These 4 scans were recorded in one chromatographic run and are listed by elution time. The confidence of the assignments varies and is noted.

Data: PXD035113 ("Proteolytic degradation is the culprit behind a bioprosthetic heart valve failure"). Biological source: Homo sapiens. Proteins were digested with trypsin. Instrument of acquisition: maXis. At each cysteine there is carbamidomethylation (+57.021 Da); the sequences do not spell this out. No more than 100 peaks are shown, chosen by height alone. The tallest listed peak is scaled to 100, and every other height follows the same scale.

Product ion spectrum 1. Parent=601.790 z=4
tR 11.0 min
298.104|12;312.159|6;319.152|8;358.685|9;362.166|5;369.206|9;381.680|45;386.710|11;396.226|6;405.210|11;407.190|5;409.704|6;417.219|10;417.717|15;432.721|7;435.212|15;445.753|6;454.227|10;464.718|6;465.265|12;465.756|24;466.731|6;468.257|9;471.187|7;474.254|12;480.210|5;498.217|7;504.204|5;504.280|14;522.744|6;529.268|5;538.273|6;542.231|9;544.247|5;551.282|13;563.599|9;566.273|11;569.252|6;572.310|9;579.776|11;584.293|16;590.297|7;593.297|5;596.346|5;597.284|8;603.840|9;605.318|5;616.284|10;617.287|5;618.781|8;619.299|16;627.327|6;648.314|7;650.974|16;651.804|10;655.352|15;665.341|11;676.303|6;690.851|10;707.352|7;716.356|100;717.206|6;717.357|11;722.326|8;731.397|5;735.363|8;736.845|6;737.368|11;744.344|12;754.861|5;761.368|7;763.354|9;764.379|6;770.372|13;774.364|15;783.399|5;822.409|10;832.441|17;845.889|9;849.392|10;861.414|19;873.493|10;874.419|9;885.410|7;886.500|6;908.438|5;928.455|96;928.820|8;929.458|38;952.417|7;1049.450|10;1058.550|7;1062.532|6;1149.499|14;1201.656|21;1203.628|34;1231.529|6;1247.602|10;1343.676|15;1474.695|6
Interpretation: not identified

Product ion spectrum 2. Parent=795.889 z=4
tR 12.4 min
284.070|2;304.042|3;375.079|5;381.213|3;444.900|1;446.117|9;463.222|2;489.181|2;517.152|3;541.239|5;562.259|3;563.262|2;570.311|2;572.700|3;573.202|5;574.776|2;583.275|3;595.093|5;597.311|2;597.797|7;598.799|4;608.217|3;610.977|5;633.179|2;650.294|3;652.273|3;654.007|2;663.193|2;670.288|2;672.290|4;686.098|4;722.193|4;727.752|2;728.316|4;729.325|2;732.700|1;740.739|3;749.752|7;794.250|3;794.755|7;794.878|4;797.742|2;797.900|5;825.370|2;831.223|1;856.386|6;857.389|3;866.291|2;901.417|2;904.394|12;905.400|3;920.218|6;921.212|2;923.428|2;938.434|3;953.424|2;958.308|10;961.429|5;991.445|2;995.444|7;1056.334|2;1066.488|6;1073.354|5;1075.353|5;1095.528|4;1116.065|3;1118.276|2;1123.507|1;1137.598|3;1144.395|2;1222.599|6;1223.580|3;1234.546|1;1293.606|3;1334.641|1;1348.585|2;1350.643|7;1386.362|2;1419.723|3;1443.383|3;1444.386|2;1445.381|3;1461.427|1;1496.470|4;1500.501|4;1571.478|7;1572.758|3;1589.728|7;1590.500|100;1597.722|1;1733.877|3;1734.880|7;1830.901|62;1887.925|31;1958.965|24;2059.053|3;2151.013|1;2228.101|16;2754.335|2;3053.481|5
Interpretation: GAP(+15.99)GEKGEGGPP(+15.99)GVAGPP(+15.99)GGSGPAGPP(+15.99)GPQGVKGER
ID confidence: 30%
Peak labels: 562.259 (b13^2+) | 610.977 (y20^3+) | 856.386 (b10) | 857.389 (b10 isotope) | 901.417 (b22-NH3^2+) | 953.424 (b11) | 1066.488 (b12) | 1123.507 (b13) | 1137.598 (y11) | 1293.606 (b15) | 1350.643 (b16) | 1419.723 (y15) | 1733.877 (y19) | 1830.901 (y20) | 1887.925 (y21) | 1958.965 (y22) | 2228.101 (y25)

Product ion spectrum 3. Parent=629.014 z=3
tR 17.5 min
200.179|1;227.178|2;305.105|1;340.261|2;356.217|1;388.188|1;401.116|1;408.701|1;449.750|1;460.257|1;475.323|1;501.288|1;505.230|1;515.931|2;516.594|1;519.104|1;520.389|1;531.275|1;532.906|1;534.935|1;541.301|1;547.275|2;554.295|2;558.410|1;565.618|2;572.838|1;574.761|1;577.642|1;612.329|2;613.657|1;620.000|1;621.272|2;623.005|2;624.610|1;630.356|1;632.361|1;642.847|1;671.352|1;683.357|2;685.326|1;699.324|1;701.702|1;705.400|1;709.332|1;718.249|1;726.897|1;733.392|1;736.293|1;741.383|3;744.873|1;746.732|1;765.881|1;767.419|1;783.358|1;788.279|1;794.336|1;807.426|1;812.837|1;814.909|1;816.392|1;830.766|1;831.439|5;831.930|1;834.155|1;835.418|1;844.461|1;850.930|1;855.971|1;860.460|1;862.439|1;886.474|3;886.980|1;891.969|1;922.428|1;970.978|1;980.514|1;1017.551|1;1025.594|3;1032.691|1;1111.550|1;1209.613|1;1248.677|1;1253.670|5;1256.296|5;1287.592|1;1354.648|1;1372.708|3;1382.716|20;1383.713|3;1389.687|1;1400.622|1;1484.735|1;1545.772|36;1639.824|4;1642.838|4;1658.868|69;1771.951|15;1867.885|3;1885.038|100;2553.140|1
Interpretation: no confident match

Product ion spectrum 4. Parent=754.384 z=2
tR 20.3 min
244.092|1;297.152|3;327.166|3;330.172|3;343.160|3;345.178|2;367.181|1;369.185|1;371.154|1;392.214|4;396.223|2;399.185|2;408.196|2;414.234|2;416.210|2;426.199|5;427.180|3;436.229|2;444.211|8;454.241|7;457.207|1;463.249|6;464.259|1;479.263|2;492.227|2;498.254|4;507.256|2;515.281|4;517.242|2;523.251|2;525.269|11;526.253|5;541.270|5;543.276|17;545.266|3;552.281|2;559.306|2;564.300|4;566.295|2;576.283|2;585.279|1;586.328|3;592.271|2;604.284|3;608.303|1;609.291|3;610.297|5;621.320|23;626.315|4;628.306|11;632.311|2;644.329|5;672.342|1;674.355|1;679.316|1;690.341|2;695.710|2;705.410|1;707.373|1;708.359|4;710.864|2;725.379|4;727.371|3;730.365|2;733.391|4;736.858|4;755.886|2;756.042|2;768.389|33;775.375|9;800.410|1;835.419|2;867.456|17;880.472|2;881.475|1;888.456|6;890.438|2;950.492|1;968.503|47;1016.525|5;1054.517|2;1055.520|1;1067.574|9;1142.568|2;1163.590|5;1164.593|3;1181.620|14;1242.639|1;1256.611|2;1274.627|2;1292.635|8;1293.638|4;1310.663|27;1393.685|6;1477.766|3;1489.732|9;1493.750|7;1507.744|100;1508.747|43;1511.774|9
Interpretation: SKEFQLFSSP(+15.99)HGK
ID confidence: 30%
Alternatives: SKEFQLFSSPH(+15.99)GK (5%)
These differ only in where the modification sits.
Peak labels for the first candidate: 327.166 (b3-H2O) | 345.178 (b3) | 436.229 (y4-H2O) | 454.241 (y4) | 541.270 (y5) | 610.297 (y6-H2O) | 628.306 (y6) | 710.864 (y12^2+) | 733.391 (b6) | 775.375 (y7) | 880.472 (b7) | 881.475 (b7 isotope) | 888.456 (y8) | 1016.525 (y9) | 1054.517 (b9) | 1055.520 (b9 isotope) | 1163.590 (y10) | 1164.593 (y10 isotope) | 1274.627 (y11-H2O) | 1292.635 (y11) | 1293.638 (y11 isotope)